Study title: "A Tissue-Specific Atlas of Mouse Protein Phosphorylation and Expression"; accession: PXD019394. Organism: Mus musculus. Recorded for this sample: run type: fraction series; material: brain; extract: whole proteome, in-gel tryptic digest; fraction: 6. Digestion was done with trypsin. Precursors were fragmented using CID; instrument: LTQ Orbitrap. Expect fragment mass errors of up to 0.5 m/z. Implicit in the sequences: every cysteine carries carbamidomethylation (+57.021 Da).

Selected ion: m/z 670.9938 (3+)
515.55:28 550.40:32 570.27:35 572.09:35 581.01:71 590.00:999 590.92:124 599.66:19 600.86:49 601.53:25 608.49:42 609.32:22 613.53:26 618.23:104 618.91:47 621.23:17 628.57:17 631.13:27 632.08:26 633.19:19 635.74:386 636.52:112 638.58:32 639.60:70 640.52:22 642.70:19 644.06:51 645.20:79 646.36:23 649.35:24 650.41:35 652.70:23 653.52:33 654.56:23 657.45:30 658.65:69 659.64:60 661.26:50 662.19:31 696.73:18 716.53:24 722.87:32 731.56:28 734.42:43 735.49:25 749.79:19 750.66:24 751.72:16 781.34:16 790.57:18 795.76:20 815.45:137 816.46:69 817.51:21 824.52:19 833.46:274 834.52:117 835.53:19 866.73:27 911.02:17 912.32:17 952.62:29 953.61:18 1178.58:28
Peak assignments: y4 = 550.40, y10 2+ = 590.00, y5 = 649.35, b6 = 734.42, b6 iso1 = 735.49, b7-H2O = 815.45, b7 = 833.46, b7 iso1 = 834.52, y8 = 952.62, y8 iso1 = 953.61, y10 = 1178.58
Matches:
1) EKEEFAVPEN(+0.98)STVQQFK 0.80